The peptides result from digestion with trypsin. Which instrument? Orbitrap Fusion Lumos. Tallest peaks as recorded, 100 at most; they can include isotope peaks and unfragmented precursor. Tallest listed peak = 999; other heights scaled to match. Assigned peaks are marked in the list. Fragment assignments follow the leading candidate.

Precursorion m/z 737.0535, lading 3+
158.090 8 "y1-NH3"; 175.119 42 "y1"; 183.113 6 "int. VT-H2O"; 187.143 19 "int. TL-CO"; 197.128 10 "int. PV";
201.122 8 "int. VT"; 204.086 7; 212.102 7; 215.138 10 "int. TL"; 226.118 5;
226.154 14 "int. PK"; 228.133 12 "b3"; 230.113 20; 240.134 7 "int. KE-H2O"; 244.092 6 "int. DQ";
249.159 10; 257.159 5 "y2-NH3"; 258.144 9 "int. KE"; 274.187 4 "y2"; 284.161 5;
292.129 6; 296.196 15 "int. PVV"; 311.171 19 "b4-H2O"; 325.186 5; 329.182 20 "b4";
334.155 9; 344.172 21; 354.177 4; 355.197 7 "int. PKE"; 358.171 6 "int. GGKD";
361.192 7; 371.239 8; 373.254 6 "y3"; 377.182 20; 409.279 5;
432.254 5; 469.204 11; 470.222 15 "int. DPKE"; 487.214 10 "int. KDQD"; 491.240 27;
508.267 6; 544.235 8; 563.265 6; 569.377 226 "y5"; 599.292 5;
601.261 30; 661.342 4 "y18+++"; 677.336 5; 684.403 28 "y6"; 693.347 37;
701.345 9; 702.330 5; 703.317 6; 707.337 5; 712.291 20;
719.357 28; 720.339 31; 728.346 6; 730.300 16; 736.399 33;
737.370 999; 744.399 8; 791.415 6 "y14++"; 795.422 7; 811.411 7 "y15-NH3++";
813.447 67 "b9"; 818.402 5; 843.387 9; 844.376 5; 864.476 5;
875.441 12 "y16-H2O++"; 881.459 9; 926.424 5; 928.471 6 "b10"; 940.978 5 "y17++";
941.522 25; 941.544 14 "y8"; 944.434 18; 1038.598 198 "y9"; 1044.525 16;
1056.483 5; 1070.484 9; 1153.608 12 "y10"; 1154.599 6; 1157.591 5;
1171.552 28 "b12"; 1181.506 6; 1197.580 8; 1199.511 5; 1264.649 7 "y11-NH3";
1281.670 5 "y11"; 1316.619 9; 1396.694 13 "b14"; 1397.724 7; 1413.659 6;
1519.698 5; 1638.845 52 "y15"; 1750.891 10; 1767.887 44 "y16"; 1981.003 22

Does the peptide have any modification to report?
No, nothing to report.

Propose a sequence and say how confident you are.
AGVTLEGGKDQDPKEDPVVVR
Match confidence: 99%